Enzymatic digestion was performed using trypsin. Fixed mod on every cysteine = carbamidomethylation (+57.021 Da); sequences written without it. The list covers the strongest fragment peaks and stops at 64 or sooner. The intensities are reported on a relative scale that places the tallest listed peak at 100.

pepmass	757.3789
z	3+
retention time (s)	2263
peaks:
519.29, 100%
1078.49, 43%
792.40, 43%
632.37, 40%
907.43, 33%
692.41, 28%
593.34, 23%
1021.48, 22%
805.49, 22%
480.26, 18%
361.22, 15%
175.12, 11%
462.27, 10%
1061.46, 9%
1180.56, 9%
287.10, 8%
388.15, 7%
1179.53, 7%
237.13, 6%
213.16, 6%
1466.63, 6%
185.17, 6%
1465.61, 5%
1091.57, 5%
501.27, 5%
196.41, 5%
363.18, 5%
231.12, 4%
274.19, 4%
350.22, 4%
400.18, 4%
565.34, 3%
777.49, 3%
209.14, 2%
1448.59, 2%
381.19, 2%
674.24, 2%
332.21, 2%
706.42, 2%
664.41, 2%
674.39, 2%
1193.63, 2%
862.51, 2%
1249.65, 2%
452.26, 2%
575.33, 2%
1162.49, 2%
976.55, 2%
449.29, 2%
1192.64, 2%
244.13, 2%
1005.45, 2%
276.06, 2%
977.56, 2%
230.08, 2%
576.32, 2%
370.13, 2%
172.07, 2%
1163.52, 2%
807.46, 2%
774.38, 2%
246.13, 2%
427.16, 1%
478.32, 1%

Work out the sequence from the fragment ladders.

The precursor m/z of 757.3789 at charge 3+ translates to a neutral mass of 2269.115 Da.

The y ions, taken from the C-terminus, build up from water plus a proton (19.018):
y1 175.12: +156.10 = R
y2 274.19: +99.07 = V
y3 361.22: +87.03 = S
y4 462.27: +101.05 = T
y5 519.29: +57.02 = G
y6 632.37: +113.08 = L/I
y7 792.40: +160.03 = C(+57.02)
y8 907.43: +115.03 = D
y9 1021.48: +114.05 = N
y10 1078.49: +57.01 = G
y11 1179.53: +101.04 = T
y ion 1465.61: +286.08 = residues left unassigned
From the final y ion to the full peptide (MH+): 804.51 = residues left unassigned

b fragments, read from the N-terminus, starting with one proton (1.007):
b2 244.13: +243.12 = tentatively D + K, or R + S, order unknown
b3 381.19: +137.06 = H
b4 480.26: +99.07 = V
b5 593.34: +113.08 = L/I
b6 692.41: +99.07 = V
b7 805.49: +113.08 = L/I
b8 862.51: +57.02 = G
b ion 976.55: +114.04 = tentatively N, or G + G
b ion 1091.57: +115.02 = D
b ion 1249.65: +158.08 = tentatively A + S, or G + T, order unknown

Combined: [243.12]HVLVLG[114.04]DTGNDCLGTSVR. These steps give only the mass of each gap. L stands for leucine or isoleucine, which have the same mass.

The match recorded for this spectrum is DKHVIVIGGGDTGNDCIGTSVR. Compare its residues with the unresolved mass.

DK accounts for the 243.12 gap (calc. 243.122).
GG accounts for the 114.04 gap (calc. 114.043).
Calculated mass 2269.112 Da; observed 2269.115 Da.

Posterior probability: 99%
Peak labels:
- int. GN, 172.07
- y1, 175.12
- int. VI-CO, 185.17
- int. HV-CO, 209.14
- int. VI, 213.16
- int. ND, 230.08
- int. HV, 237.13
- b2, 244.13
- y2, 274.19
- int. DC, 276.06
- int. GND, 287.10
- int. HVI, 350.22
- y3, 361.22
- b3-H2O, 363.18
- b3, 381.19
- int. DTGN, 388.15
- int. HVIV, 449.29
- a4, 452.26
- y4, 462.27
- int. KHVI, 478.32
- b4, 480.26
- y5-H2O, 501.27
- y5, 519.29
- a5, 565.34
- b5-H2O, 575.33
- b5-NH3, 576.32
- b5, 593.34
- y6, 632.37
- b6-H2O, 674.39
- b6, 692.41
- a7, 777.49
- y7, 792.40
- b7, 805.49
- b8, 862.51
- y8, 907.43
- b10, 976.55
- y9, 1021.48
- y10-NH3, 1061.46
- y10, 1078.49
- b11, 1091.57
- y11, 1179.53
- b12, 1192.64
- b13, 1249.65
- y15-NH3, 1448.59
- y15, 1465.61